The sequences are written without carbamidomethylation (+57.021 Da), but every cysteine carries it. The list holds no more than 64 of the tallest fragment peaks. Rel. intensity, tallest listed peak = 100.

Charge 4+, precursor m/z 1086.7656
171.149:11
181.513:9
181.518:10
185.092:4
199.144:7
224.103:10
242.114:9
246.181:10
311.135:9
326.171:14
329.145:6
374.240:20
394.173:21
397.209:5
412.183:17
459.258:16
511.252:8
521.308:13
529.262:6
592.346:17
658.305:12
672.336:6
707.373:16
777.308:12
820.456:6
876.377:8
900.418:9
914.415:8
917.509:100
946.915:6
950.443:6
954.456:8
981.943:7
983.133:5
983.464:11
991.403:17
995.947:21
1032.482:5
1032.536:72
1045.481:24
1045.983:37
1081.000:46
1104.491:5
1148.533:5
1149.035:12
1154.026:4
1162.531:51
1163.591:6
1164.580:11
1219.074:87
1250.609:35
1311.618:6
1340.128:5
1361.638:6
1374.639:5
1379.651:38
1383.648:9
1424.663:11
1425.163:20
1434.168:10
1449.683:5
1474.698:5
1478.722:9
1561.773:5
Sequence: VVSSCEDVPGRHFNGWYVAYLPSGSTVESMDPLDAFGAVK (confident, 99%)
Modifications: only the fixed ones | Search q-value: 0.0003 | From protein: Inner-arm dynein f/I1 light chain (MOT7, A0A2K3E783) | Taxon: Chlamydomonas reinhardtii | Precursor neutral mass: 4343.033 Da
Fragment annotation: 246.181 = y2, 374.240 = y4, 521.308 = y5, 592.346 = y6, 707.373 = y7, 820.456 = y8, 917.509 = y9, 459.258 = y9 2+, 1032.536 = y10, 1250.609 = y12, 1379.651 = y13, 1478.722 = y14, 954.456 = y19 2+, 199.144 = b2, 777.308 = b7, 876.377 = b8, 914.415 = b16 2+, 995.947 = b17 2+, 1045.481 = b18 2+, 1081.000 = b19 2+, 1162.531 = b20 2+, 1219.074 = b21 2+, 1361.638 = y13-H2O, 1154.026 = b20-NH3 2+, 1374.639 = b25-NH3 2+, 1424.663 = b26-H2O 2+, 1425.163 = b26-NH3 2+, 1474.698 = b27-NH3 2+, 171.149 = a2, 185.092 = int. PS, 224.103 = int. PSG-H2O, 242.114 = int. PSG, 326.171 = int. DPL, 329.145 = int. PSGS, 397.209 = int. PLDA, 529.262 = int. PSGSTV, 1045.983 = b18 2+ isotope

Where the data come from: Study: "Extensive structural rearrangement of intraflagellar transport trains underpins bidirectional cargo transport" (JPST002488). Sample source (organism): Chlamydomonas reinhardtii. Sample details: strain: CC-4422 (dhc1b-3, mt+); genotype: dhc1b-3 temperature-sensitive dynein-2 heavy chain mutant; material: cilia; treatment: 34 °C for 10 hours, in situ DSSO cross-linking; medium: Tris-acetate-phosphate (TAP); extract: DSSO cross-linked peptides, size exclusion chromatography fraction; fraction: SEC B2. Digestion enzyme: trypsin. What were the spectra measured on? Orbitrap Eclipse.